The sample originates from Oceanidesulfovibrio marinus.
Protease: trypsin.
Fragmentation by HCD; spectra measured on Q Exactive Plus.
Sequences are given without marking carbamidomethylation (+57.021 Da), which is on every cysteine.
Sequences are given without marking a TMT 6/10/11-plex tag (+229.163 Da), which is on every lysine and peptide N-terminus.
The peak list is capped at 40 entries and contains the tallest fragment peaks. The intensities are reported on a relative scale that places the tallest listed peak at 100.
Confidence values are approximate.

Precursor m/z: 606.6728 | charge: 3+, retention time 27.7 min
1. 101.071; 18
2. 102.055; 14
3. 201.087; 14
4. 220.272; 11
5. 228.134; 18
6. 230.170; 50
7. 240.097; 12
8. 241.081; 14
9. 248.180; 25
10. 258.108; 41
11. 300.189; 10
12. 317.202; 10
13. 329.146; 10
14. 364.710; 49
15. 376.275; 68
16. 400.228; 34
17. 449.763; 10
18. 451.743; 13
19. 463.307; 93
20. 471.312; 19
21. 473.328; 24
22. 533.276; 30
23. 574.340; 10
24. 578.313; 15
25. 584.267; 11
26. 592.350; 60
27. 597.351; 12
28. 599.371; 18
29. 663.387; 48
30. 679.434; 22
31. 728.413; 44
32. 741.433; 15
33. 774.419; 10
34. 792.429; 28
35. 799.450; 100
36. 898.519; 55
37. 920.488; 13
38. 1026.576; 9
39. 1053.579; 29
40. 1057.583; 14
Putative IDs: {"LQQEAVQEAESK": "99%"}
Mods: only the fixed ones
Chemical formula: C72[13C]8H134N18[15N]2O27
Precursor error: +1.6 ppm
Intensity explained: 70%
Stretches of unproven order: L1-Q2
Fragment annotation:
1. 101.071; 18 [Imm-Q]
2. 102.055; 14 [Imm-E]
3. 201.087; 14 [internal-EA]
4. 220.272; 11 [?]
5. 228.134; 18 [internal-VQ]
6. 230.170; 50 [tag ion]
7. 240.097; 12 [internal-QE-H2O]
8. 241.081; 14 [?]
9. 248.180; 25 [?]
10. 258.108; 41 [internal-QE]
11. 300.189; 10 [?]
12. 317.202; 10 [?]
13. 329.146; 10 [internal-QEA]
14. 364.710; 49 [?]
15. 376.275; 68 [y1]
16. 400.228; 34 [?]
17. 449.763; 10 [?]
18. 451.743; 13 [y6-H2O++]
19. 463.307; 93 [y2]
20. 471.312; 19 [b2]
21. 473.328; 24 [?]
22. 533.276; 30 [?]
23. 574.340; 10 [y3-H2O]
24. 578.313; 15 [?]
25. 584.267; 11 [?]
26. 592.350; 60 [y3]
27. 597.351; 12 [?]
28. 599.371; 18 [b3]
29. 663.387; 48 [y4]
30. 679.434; 22 [?]
31. 728.413; 44 [b4]
32. 741.433; 15 [?]
33. 774.419; 10 [y5-H2O]
34. 792.429; 28 [y5]
35. 799.450; 100 [b5]
36. 898.519; 55 [b6]
37. 920.488; 13 [y6]
38. 1026.576; 9 [b7]
39. 1053.579; 29 [?]
40. 1057.583; 14 [?]